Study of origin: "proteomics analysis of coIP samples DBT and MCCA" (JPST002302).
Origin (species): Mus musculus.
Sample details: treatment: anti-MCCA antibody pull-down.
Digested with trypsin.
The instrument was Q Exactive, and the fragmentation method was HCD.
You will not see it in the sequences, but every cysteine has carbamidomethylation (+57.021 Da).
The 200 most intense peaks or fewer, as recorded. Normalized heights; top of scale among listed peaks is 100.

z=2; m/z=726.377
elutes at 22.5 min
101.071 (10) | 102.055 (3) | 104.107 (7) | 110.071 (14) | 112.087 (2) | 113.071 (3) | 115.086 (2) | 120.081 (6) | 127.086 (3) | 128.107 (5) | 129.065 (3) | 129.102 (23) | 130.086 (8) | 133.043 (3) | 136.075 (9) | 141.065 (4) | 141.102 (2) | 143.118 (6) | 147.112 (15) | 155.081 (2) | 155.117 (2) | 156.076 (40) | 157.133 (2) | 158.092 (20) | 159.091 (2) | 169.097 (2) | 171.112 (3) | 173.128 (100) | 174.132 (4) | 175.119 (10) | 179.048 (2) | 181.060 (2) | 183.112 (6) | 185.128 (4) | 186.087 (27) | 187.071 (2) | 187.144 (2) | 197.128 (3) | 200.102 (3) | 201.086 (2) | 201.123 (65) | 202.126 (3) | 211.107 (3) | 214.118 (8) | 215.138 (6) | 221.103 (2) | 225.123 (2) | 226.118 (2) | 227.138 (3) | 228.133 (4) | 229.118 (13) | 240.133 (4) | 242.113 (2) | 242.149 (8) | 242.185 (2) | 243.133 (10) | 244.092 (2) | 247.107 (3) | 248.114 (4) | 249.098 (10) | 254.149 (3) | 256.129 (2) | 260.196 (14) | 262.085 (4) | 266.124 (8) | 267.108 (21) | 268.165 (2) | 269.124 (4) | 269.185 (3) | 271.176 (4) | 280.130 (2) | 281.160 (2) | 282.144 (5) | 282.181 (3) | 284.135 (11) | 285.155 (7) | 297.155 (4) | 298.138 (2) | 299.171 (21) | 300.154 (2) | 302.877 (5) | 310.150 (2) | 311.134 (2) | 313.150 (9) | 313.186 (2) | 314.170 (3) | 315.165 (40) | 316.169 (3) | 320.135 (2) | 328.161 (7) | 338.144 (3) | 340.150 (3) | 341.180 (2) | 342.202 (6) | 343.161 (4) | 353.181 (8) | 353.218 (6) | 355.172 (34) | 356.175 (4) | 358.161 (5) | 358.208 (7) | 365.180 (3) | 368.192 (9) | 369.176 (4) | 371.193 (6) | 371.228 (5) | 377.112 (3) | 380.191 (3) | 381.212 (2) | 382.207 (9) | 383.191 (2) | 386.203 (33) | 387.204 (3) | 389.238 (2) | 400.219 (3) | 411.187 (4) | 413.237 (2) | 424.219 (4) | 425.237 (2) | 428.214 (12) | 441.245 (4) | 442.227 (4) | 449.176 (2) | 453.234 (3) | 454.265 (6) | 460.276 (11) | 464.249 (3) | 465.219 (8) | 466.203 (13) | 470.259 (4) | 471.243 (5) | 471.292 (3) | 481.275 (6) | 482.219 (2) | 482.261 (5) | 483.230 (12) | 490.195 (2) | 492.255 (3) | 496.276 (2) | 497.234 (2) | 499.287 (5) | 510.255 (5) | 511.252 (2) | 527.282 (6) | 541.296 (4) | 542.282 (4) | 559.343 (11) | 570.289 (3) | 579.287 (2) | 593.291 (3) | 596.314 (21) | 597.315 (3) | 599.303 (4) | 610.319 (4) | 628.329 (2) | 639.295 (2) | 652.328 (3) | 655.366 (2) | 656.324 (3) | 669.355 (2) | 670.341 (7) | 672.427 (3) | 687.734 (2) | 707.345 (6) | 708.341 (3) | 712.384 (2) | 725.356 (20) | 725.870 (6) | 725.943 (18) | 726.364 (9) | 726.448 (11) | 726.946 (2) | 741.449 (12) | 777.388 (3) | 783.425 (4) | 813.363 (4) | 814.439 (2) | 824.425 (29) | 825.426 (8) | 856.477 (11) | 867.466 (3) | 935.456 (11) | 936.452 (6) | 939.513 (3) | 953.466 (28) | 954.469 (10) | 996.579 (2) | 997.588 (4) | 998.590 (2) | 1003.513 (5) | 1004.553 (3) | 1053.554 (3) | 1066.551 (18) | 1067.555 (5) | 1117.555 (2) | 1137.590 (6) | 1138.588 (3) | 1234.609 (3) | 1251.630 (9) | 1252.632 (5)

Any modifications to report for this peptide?
No, nothing to report.

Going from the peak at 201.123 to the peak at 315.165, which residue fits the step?
It works out to 114.042, which fits asparagine (N) (residue mass 114.043).

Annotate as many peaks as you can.
156.076 [y1] | 284.135 [y2] | 355.172 [y3] | 483.230 [y4] | 596.314 [y5] | 824.425 [y7] | 953.466 [y8] | 1066.551 [y9] | 1137.590 [y10] | 1251.630 [y11] | 201.123 [b2] | 315.165 [b3] | 386.203 [b4] | 499.287 [b5] | 628.329 [b6] | 266.124 [y2-H2O] | 267.108 [y2-NH3] | 338.144 [y3-NH3] | 465.219 [y4-H2O] | 466.203 [y4-NH3] | 579.287 [y5-NH3] | 707.345 [y6-H2O] | 935.456 [y8-H2O] | 1234.609 [y11-NH3] | 183.112 [b2-H2O] | 297.155 [b3-H2O] | 298.138 [b3-NH3] | 368.192 [b4-H2O] | 369.176 [b4-NH3] | 481.275 [b5-H2O] | 482.261 [b5-NH3] | 610.319 [b6-H2O] | 173.128 [a2] | 358.208 [a4] | 471.292 [a5] | 157.133 [internal AL-CO] | 158.092 [internal NA-CO] | 185.128 [internal AL] | 186.087 [internal NA] | 200.102 [internal QA] | 211.107 [internal EV-H2O] | 214.118 [internal VN] | 215.138 [internal LE-CO] | 225.123 [internal LE-H2O] | 229.118 [internal EV] | 242.149 [internal LQ] | 243.133 [internal LE] | 285.155 [internal VNA] | 299.171 [internal NAL] | 313.186 [internal LQA] | 314.170 [internal ALE] | 328.161 [internal QAQ] | 340.150 [internal EVE-H2O] | 342.202 [internal LEV] | 353.181 [internal ELQ-H2O] | 358.161 [internal EVE] | 371.193 [internal ELQ] | 413.237 [internal ALEV] | 428.214 [internal NALE] | 441.245 [internal LQAQ] | 442.227 [internal ELQA] | 470.259 [internal VELQ] | 471.243 [internal LEVE] | 101.071 [imm Q] | 102.055 [imm E] | 110.071 [imm H] | 174.132 [a2 iso1] | 202.126 [b2 iso1] | 316.169 [b3 iso1] | 356.175 [y3 iso1] | 387.204 [b4 iso1] | 597.315 [y5 iso1] | 825.426 [y7 iso1] | 936.452 [y8-H2O iso1] | 954.469 [y8 iso1] | 1067.555 [y9 iso1] | 1138.588 [y10 iso1] | 1252.632 [y11 iso1]

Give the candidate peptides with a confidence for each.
{"TVNALEVELQAQH": "high"}

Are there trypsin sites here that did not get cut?
It has none.

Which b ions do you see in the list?
b2, b3, b4, b5 and b6.